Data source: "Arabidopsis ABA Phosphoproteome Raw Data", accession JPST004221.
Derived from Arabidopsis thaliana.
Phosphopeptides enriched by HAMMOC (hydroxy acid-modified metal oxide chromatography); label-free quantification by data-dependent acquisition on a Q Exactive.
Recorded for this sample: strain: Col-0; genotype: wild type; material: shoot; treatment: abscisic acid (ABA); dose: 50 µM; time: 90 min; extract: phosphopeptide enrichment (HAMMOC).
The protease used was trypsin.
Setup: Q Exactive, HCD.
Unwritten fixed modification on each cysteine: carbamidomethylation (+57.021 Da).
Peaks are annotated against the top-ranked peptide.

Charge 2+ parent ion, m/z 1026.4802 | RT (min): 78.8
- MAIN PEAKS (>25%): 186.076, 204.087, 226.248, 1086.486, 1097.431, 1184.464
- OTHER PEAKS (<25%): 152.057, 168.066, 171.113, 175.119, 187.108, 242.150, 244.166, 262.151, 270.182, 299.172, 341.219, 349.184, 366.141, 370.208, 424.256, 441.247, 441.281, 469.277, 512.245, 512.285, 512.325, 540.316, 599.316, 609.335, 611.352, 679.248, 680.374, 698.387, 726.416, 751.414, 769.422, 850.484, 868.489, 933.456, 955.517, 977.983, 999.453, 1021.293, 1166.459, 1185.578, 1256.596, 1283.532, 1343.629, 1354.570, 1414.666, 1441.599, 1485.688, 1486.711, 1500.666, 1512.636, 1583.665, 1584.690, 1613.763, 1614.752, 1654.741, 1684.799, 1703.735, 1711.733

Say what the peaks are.
| m/z | ion |
|---|---|
| 175.119 | y(1) +R |
| 262.151 | y(2) +S |
| 349.184 | y(3) +S |
| 512.245 | y(4) +Y |
| 679.248 | y(5) +S[Phospho] |
| 1097.431 | y(9) |
| 1184.464 | y(10) +S |
| 1283.532 | y(11) +V |
| 1354.570 | y(12) +A |
| 1441.599 | y(13) +S |
| 1512.636 | y(14) +A |
| 1583.665 | y(15) +A |
| 1711.733 | y(17) +GA |
| 171.113 | b(2) +VA |
| 270.182 | b(3) +V |
| 341.219 | b(4) +A |
| 469.277 | b(6) +GA |
| 540.316 | b(7) +A |
| 611.352 | b(8) +A |
| 698.387 | b(9) +S |
| 769.422 | b(10) +A |
| 868.489 | b(11) +V |
| 955.517 | b(12) +S |
| 999.453 | y(9)-98 |
| 1086.486 | y(10)-98 |
| 1166.459 | y(10)-18 |
| 1256.596 | y(12)-98 |
| 1343.629 | y(13)-98 |
| 1414.666 | y(14)-98 |
| 1485.688 | y(15)-98 |
| 1613.763 | y(17)-98 |
| 1684.799 | y(18)-98 |
| 680.374 | b(9)-18 |
| 751.414 | b(10)-18 |
| 850.484 | b(11)-18 |
| 441.281 | a(6) |
| 187.108 | internal VS |
| 242.150 | internal AVA |
| 299.172 | internal AVAG |

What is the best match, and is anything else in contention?
VAVAGAAASAVSPSSFS[Phospho]YSSR [85%] or VAVAGAAASAVSPSS[Phospho]FSYSSR [10%] or VAVAGAAASAVSPS[Phospho]SFSYSSR [5%]
The fragments leave the site open.